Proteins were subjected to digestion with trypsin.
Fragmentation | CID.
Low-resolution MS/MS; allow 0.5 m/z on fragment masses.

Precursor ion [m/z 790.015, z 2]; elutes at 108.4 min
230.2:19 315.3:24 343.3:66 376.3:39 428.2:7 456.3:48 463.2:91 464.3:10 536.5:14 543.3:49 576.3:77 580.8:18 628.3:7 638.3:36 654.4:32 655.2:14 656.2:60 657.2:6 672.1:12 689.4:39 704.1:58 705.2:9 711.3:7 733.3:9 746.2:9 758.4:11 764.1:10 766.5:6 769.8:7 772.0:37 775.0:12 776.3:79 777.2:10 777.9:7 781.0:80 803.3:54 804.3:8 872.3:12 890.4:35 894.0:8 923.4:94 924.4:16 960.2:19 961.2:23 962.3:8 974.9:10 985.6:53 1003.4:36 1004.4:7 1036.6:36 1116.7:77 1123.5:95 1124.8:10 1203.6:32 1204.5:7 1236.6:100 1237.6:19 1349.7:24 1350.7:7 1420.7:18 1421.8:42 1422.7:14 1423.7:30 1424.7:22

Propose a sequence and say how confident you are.
* [TMT6plex]-IISLFSLLSK[TMT6plex], 0.99

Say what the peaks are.
a(1) 315.3
b(1) 343.3
y(1) 376.3
a(2) 428.2
b(2) 456.3
y(2) 463.2
y(2) M+1 464.3
b(3) 543.3
y(3) 576.3
a(4) 628.3
b(4)-H2O 638.3
b(4) 656.2
b(4) M+1 657.2
y(4) 689.4
y(5)-H2O 758.4
y(5) 776.3
y(5) M+1 777.2
precursor-H2O++ 781.0
b(5) 803.3
b(5) M+1 804.3
b(6)-H2O 872.3
b(6) 890.4
y(6) 923.4
y(6) M+1 924.4
b(7) 1003.4
b(7) M+1 1004.4
y(7) 1036.6
b(8) 1116.7
y(8) 1123.5
b(9) 1203.6
b(9) M+1 1204.5
y(9) 1236.6
y(9) M+1 1237.6

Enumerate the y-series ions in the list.
y1, y2, y3, y4, y5, y6, y7, y8 and y9.